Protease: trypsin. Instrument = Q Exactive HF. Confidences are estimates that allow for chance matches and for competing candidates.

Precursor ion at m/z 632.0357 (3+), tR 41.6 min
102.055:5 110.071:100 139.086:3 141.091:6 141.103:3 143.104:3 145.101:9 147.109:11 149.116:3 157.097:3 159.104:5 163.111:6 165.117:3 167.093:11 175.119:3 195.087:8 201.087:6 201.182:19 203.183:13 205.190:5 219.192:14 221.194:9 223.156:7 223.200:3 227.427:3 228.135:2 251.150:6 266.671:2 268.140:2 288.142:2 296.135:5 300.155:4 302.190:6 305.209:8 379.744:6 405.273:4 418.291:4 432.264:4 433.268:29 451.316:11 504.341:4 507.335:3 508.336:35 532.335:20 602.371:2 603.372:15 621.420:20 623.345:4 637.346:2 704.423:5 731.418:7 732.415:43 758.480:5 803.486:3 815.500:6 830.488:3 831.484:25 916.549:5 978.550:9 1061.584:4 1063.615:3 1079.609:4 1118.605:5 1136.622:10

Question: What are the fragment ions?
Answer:
| m/z | ion |
|---|---|
| 102.055 | E immonium |
| 110.071 | H immonium |
| 167.093 | int. GH-CO |
| 195.087 | int. GH |
| 201.087 | int. AE |
| 223.156 | int. HL-CO |
| 251.150 | int. HL |
| 296.135 | int. TGH |
| 300.155 | int. VAE |
| 305.209 | tag ion |
| 379.744 | y4^2 |
| 405.273 | a1 |
| 433.268 | b1 |
| 451.316 | y1 |
| 504.341 | a2 |
| 508.336 | y2 |
| 532.335 | b2 |
| 603.372 | b3 |
| 621.420 | y3 |
| 637.346 | b9^2 |
| 704.423 | a4 |
| 731.418 | y11^2 |
| 732.415 | b4 |
| 758.480 | y4 |
| 803.486 | a5 |
| 815.500 | y5 |
| 831.484 | b5 |
| 916.549 | y6 |
| 978.550 | b6 |
| 1061.584 | b7-H2O |
| 1063.615 | y7 |
| 1079.609 | b7 |
| 1118.605 | b8-H2O |
| 1136.622 | b8 |

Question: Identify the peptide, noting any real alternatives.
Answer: (+304.21)-QVAEVFTGHLGK(+304.21) (confidence 0.99)

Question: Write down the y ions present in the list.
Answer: y1, y2, y3, y4, y5, y6, y7 and y11.